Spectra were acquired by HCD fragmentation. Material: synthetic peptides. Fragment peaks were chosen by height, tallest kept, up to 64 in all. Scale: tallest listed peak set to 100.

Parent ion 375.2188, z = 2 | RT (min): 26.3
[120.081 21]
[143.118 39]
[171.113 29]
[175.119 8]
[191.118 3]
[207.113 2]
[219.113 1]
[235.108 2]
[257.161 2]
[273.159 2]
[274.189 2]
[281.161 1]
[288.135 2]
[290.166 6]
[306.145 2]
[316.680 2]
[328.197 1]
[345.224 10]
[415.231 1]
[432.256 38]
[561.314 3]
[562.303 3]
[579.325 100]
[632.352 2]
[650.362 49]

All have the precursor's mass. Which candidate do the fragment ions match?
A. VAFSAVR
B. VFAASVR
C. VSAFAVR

A; VAFSAVR.

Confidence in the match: 0.99
Ions assigned:
120.081	Imm-F
143.118	a(2)
171.113	b(2)
175.119	y(1)
191.118	int AF-28
207.113	int FS-28
219.113	int AF
235.108	int FS
257.161	y(2)-17
274.189	y(2)
281.161	y(5)-18^2+
288.135	int AFS-18
290.166	y(5)^2+
306.145	int AFS
316.680	y(6)-18^2+
328.197	y(3)-17
345.224	y(3)
415.231	y(4)-17
432.256	y(4)
561.314	y(5)-18
562.303	y(5)-17
579.325	y(5)
632.352	y(6)-18
650.362	y(6)